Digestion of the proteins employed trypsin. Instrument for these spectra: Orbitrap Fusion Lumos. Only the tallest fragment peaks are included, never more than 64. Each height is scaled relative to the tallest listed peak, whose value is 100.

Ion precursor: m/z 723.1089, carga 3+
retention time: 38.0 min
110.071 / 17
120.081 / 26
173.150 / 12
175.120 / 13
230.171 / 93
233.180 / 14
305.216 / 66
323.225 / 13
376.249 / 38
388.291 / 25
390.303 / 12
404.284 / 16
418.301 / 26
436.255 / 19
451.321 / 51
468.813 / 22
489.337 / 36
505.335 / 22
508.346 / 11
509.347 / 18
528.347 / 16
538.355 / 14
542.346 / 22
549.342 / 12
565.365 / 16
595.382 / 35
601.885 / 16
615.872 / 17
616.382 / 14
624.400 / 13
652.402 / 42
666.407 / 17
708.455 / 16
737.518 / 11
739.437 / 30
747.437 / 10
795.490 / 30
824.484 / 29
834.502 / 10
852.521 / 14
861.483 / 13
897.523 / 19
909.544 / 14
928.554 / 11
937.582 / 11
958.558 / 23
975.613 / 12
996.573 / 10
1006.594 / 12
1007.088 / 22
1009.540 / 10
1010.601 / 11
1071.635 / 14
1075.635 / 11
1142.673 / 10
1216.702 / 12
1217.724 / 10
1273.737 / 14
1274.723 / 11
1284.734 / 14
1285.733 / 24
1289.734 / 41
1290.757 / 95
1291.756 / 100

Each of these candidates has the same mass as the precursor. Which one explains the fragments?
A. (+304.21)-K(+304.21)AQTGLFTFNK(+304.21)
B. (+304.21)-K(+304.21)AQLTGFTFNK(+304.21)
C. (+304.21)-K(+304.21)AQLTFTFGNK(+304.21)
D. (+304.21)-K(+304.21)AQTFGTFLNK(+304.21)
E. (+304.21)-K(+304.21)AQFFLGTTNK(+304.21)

Option E. Matched b and y ions by option: 4 for A, 4 for B, 4 for C, 4 for D and 9 for E.

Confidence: very high
Annotation: 305.216 -> intact tag, 451.321 -> y1, 824.484 -> y5, 120.081 -> imm(F), 542.346 -> b4^2, 468.813 -> b3^2, 615.872 -> b5^2, 666.407 -> y3, 565.365 -> y2, 737.518 -> b1, 937.582 -> y6
Looks chimeric with: (+304.21)-ALYSLGSK(+304.21), charge 2, m/z 723.95; its peaks: 489.337 -> b2, 538.355 -> y2, 652.402 -> b3, 708.455 -> y4, 739.437 -> b4, 795.490 -> y5, 852.521 -> b5, 909.544 -> b6, 958.558 -> y6, 996.573 -> b7, 1071.635 -> y7